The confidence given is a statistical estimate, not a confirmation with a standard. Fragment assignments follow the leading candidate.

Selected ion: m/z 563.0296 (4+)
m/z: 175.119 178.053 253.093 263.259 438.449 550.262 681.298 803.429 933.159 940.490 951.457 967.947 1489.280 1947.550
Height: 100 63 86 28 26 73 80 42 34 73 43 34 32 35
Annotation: 175.12: y1; 253.09: b2; 550.26: b5; 681.30: b6; 803.43: y8; 940.49: y9
Peptide matches:
1. HDPSLMMGQQALHGSALQATR, probability 0.90
Formula: C93H153N31O30S2 | Monoisotopic mass: 2248.0841 Da | Precursor error: +2.3 ppm | Bond coverage: 6 of 20 | Protein: SAM-dependent MTase RsmB/NOP-type domain-containing protein (LtaPh_1712800, A0A640KE08) | Taxon: Leishmania tarentolae | Residues the ladder does not order: H1-D2, P3-L5, M7-L12, G14-T20

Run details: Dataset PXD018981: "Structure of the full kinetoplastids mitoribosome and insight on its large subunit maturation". Species listed for the study: Leishmania tarentolae and Trypanosoma cruzi cruzi. Protease: trypsin. The mass spectrometer used for acquisition was Q Exactive.